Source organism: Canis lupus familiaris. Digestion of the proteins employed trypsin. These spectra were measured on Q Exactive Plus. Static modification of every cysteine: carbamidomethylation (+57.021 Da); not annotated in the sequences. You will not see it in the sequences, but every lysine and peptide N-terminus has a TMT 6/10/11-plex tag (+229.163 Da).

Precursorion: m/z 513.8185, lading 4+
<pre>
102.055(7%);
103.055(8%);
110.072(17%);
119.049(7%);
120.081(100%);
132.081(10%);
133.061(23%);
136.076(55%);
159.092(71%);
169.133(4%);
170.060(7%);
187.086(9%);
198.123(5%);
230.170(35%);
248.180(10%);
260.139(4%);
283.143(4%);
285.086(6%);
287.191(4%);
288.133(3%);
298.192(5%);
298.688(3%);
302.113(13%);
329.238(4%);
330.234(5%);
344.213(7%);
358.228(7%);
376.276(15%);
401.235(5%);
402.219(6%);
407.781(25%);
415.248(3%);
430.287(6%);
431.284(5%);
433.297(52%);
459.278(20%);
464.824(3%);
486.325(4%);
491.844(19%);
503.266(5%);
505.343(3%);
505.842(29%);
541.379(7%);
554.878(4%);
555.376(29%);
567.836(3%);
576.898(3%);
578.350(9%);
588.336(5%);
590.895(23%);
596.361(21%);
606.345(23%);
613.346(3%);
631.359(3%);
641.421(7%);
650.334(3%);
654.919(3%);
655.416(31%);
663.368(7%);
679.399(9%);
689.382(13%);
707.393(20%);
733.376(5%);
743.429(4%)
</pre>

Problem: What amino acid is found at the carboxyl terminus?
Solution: K, lysine.

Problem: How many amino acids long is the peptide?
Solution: The peptide has 12 residues.

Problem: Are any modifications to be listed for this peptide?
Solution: No, there is none to report.

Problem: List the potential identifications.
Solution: NLKPVVAEFYGK (prob. 99%)

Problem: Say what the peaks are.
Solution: 102.055 immonium E, 120.081 immonium F, 136.076 immonium Y, 230.170 intact tag, 344.213 b1+, 376.276 y1+, 407.781 b3++, 433.297 y2+, 505.842 b5++, 555.376 b6++, 578.350 y3-H2O+, 590.895 b7++, 596.361 y3+, 655.416 b8++, 743.429 y4+

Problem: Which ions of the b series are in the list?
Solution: b1, b3, b5, b6, b7 and b8.